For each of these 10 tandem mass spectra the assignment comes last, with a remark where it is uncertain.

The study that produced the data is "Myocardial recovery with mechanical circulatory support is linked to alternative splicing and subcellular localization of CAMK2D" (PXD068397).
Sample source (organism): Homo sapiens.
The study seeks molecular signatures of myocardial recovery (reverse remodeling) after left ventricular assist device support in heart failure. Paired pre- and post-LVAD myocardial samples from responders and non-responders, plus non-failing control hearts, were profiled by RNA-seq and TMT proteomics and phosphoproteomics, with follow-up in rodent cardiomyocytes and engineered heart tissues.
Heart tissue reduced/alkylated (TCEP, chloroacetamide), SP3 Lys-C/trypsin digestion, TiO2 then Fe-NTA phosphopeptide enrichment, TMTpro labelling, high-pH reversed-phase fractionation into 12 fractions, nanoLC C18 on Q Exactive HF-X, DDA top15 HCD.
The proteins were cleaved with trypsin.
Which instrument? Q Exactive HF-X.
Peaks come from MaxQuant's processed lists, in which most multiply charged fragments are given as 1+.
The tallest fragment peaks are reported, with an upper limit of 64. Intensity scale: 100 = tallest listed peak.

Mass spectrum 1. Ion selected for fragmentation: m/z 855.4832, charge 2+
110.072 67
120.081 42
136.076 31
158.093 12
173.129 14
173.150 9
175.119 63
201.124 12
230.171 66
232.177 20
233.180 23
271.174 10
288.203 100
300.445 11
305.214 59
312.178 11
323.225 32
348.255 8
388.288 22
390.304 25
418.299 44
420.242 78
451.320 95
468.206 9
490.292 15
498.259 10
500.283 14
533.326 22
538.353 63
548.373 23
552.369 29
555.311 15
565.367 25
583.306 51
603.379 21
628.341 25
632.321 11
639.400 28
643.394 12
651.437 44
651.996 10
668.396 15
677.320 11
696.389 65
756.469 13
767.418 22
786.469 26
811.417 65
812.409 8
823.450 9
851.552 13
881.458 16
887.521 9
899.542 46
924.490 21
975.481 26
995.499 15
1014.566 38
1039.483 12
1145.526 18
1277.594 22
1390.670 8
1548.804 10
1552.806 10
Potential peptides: {"[+304.2071]-DYIN[+0.9840]LFSTK[+304.2071]": "99%"}
What each peak is:
120.081 → immonium F
136.076 → immonium Y
305.214 → intact tag
420.242 → b1
451.320 → y1
552.369 → y2
555.311 → a2
583.306 → b2
639.400 → y3
668.396 → a3
696.389 → b3
786.469 → y4
811.417 → b4

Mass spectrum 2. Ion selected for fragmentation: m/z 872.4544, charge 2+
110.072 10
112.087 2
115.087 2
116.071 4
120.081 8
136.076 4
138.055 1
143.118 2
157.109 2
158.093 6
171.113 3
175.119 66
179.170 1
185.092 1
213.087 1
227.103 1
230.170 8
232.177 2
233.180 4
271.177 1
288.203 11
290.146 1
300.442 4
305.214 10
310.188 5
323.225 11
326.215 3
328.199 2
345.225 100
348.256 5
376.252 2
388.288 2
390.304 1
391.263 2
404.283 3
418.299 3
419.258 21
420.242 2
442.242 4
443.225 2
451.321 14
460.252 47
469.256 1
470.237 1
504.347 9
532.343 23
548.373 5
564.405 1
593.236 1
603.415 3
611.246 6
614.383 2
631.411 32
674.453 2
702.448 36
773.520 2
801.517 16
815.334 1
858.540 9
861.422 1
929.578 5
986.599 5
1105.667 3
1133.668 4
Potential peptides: {"[+304.2071]-NIVAVGAGFC[+47.9847]DGLR": "90%"}
What each peak is:
112.087 → immonium R-NH3
120.081 → immonium F
143.118 → int VA-CO
157.109 → y1-H2O
158.093 → y1-NH3
171.113 → int VA
175.119 → y1
271.177 → y2-NH3
288.203 → y2
305.214 → intact tag
328.199 → y3-NH3
345.225 → y3
391.263 → a1
419.258 → b1
442.242 → y4-H2O
443.225 → y4-NH3
460.252 → y4
504.347 → a2
532.343 → b2
593.236 → y5-H2O
603.415 → a3
611.246 → y5
614.383 → b3-NH3
631.411 → b3
674.453 → a4
702.448 → b4
773.520 → a5
801.517 → b5
815.334 → y7
858.540 → b6
929.578 → b7
986.599 → b8
1105.667 → a9
1133.668 → b9

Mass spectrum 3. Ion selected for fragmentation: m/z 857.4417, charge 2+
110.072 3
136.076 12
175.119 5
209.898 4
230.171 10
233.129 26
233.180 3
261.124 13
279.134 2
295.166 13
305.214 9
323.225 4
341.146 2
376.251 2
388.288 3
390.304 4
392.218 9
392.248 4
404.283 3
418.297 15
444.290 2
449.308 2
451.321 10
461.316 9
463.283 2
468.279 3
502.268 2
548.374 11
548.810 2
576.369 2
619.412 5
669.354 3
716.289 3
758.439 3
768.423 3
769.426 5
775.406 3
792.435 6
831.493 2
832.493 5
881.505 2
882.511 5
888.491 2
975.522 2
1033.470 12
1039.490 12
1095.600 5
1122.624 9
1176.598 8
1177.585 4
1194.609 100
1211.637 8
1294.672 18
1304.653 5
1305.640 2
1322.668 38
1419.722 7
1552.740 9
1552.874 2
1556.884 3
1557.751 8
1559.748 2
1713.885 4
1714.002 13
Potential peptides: {"[+304.2071]-RW[+15.9949]ELSSDQPYL": "75%", "something else": "25%"}
What each peak is:
136.076 → immonium Y
233.129 → int PY-CO
261.124 → int PY
295.166 → y2
305.214 → intact tag
341.146 → int DQP
392.218 → y3
461.316 → b1
502.268 → y4-H2O
775.406 → b3-NH3
792.435 → b3
888.491 → b4-NH3
975.522 → b5-NH3
1176.598 → b7-H2O
1177.585 → b7-NH3
1194.609 → b7
1294.672 → a8
1304.653 → b8-H2O
1305.640 → b8-NH3
1322.668 → b8
1419.722 → b9
1713.885 → p

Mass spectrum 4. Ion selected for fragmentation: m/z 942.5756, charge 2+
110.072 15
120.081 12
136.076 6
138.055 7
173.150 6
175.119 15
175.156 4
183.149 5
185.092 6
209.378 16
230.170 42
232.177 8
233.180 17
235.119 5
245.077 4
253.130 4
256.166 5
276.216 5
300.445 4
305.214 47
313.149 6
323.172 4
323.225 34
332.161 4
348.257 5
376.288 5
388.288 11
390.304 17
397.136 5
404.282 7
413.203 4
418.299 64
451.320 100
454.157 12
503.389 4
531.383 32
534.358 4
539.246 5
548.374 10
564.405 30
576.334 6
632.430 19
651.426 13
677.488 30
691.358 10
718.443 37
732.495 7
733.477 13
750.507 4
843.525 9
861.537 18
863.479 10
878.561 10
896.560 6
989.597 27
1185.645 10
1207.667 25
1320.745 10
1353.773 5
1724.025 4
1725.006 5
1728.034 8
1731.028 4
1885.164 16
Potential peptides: {"[+304.2071]-LITTQQW[+31.9898]LIK[+304.2071]": "90%"}
What each peak is:
305.214 → intact tag
332.161 → int W[+31.9898]L
390.304 → a1
418.299 → b1
451.320 → y1
503.389 → a2
531.383 → b2
564.405 → y2
632.430 → b3
677.488 → y3
733.477 → b4
843.525 → b5-H2O
861.537 → b5
989.597 → b6
1207.667 → b7
1320.745 → b8
1353.773 → y8

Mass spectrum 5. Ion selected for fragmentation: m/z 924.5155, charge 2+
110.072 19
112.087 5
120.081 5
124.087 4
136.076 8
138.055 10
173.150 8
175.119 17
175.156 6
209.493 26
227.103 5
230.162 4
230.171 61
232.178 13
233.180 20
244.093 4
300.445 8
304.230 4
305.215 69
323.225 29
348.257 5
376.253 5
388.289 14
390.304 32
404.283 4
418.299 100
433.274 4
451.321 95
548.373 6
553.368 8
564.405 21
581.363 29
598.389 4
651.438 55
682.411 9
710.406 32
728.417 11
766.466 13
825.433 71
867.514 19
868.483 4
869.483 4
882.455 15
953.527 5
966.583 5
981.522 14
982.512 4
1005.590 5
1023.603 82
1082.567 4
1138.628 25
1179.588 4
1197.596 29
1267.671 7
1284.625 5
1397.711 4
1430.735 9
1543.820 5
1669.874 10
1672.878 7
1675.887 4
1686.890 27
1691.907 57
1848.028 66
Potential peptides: {"[+304.2071]-LYEN[+0.9840]GVTDSLK[+304.2071]": "99%"}
What each peak is:
136.076 → immonium Y
305.215 → intact tag
390.304 → a1
418.299 → b1
451.321 → y1
553.368 → a2
564.405 → y2
581.363 → b2
651.438 → y3
682.411 → a3
710.406 → b3
766.466 → y4
825.433 → b4
867.514 → y5
882.455 → b5
953.527 → a6
966.583 → y6
981.522 → b6
1005.590 → y7-H2O
1023.603 → y7
1082.567 → b7
1138.628 → y8
1179.588 → b8-H2O
1197.596 → b8
1267.671 → y9
1284.625 → b9
1397.711 → b10
1430.735 → y10
1848.028 → p

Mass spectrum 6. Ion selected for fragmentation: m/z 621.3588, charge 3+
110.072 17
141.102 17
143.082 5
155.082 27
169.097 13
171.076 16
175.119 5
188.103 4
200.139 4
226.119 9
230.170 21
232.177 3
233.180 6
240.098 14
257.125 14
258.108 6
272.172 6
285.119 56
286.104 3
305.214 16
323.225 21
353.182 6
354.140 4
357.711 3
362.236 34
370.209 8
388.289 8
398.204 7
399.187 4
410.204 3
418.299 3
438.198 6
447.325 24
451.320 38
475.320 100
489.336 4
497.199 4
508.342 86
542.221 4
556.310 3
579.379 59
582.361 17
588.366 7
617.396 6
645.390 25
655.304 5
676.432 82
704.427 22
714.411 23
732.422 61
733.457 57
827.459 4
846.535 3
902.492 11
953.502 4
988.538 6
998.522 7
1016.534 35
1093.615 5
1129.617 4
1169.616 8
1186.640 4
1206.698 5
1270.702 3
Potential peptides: {"[+304.2071]-GLP[+15.9949]GSP[+15.9949]GNIGPAGK[+304.2071]": "75%", "something else": "25%"}
What each peak is:
141.102 → int PA-CO
143.082 → int P[+15.9949]G-CO
155.082 → int GP
169.097 → int PA
171.076 → int P[+15.9949]G
226.119 → int GPA
240.098 → int P[+15.9949]GS-H2O
258.108 → int P[+15.9949]GS
285.119 → int P[+15.9949]GN
305.214 → intact tag
362.236 → b1
398.204 → int P[+15.9949]GNI
447.325 → a2
451.320 → y1
475.320 → b2
508.342 → y2
542.221 → int P[+15.9949]GSP[+15.9949]GN
579.379 → y3
588.366 → b3
617.396 → a4
645.390 → b4
676.432 → y4
704.427 → a5
714.411 → b5-H2O
732.422 → b5
733.457 → y5
827.459 → b6-H2O
846.535 → y6
902.492 → b7
988.538 → a8
998.522 → b8-H2O
1016.534 → b8
1129.617 → b9
1169.616 → b10-NH3
1186.640 → b10

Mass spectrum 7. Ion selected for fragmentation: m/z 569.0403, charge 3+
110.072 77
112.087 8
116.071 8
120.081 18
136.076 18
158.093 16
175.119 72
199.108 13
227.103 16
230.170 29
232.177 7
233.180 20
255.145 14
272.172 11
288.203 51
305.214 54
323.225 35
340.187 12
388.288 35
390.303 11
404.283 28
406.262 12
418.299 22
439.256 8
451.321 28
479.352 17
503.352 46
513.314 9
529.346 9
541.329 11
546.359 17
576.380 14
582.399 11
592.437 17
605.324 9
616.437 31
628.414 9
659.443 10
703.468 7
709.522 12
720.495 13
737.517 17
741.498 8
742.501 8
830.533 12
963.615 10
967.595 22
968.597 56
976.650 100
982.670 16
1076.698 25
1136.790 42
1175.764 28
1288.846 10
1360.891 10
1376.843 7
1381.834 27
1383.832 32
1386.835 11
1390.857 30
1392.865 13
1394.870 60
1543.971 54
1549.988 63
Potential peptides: {"[+304.2071]-K[+304.2071]PELVLAAVR at M+1": "99%"}
What each peak is:
112.087 → immonium R-NH3
158.093 → y1-NH3
175.119 → y1
305.214 → intact tag
529.346 → y5
628.414 → y6
709.522 → a1
737.517 → b1
741.498 → y7
742.501 → y7 13C
963.615 → b3
967.595 → y9
968.597 → y9 13C
1076.698 → b4
1175.764 → b5
1288.846 → b6

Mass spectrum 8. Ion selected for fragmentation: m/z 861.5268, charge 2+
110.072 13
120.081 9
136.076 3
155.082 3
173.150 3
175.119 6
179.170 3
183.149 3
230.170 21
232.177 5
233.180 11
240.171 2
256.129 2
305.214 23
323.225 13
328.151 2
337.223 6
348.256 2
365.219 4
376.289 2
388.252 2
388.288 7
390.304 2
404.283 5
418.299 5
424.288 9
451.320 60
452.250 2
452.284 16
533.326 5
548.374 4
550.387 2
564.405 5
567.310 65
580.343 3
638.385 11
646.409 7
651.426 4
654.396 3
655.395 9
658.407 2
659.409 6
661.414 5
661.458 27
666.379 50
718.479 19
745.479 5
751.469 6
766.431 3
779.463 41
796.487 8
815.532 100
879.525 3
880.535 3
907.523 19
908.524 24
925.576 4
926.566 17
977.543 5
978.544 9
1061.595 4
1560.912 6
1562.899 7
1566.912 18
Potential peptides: {"[+304.2071]-FN[+0.9840]VIQPGPIK[+304.2071]": "99%"}
What each peak is:
120.081 → immonium F
155.082 → int PG
305.214 → intact tag
365.219 → int PGPI
424.288 → a1
451.320 → y1
452.284 → b1
564.405 → y2
567.310 → b2
638.385 → a3
661.458 → y3
666.379 → b3
718.479 → y4
751.469 → a4
779.463 → b4
815.532 → y5
879.525 → a5
907.523 → b5
926.566 → y6-NH3
1061.595 → b7

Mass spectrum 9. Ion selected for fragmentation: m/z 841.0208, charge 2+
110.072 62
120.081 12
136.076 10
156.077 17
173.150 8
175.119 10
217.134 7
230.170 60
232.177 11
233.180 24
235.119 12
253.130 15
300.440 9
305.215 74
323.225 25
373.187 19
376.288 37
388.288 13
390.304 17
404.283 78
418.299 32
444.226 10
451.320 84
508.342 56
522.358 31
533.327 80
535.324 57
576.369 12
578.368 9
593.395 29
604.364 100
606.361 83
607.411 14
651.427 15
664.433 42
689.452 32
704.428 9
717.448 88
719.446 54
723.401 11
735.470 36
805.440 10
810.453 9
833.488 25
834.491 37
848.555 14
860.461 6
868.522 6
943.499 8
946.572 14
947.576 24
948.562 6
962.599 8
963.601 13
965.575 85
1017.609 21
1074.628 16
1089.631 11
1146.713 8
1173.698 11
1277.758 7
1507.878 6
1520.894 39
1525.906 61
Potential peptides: {"[+304.2071]-VMAINLAGVGK[+304.2071]": "99%"}
What each peak is:
305.215 → intact tag
376.288 → a1
404.283 → b1
451.320 → y1
508.342 → y2
535.324 → b2
578.368 → a3
606.361 → b3
607.411 → y3
664.433 → y4
719.446 → b4
735.470 → y5
833.488 → b5
848.555 → y6
946.572 → b6
962.599 → y7
1017.609 → b7
1074.628 → b8
1146.713 → y9
1173.698 → b9
1277.758 → y10

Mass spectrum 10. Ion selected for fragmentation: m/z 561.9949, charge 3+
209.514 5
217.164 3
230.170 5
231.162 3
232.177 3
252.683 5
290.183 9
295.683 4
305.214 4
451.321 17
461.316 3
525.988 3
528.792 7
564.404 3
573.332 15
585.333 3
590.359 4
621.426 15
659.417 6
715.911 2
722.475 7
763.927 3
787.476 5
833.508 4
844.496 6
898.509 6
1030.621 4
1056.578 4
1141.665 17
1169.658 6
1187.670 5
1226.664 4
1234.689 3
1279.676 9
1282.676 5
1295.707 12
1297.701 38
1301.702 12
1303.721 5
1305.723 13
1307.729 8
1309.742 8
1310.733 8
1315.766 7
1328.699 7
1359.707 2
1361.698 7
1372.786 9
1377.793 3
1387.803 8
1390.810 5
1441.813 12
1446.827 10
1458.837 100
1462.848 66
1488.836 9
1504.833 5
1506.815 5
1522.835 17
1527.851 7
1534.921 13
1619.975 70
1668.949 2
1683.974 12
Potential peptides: {"[+304.2071]-REPM[+15.9949]QTGIK[+304.2071]": "75%", "[+304.2071]-REP[+15.9949]MQTGIK[+304.2071]": "5%", "something else": "20%"}
The fragments leave the site open.
What each peak is (best match):
231.162 → b1²⁺
295.683 → b2²⁺
305.214 → intact tag
451.321 → y1
461.316 → b1
564.404 → y2
573.332 → b2-NH3
590.359 → b2
621.426 → y3
659.417 → a3
722.475 → y4
833.508 → y5-NH3
898.509 → b5-CH4SO
1030.621 → y7-CH4SO
1056.578 → b7-CH4SO
1169.658 → b8-CH4SO
1683.974 → p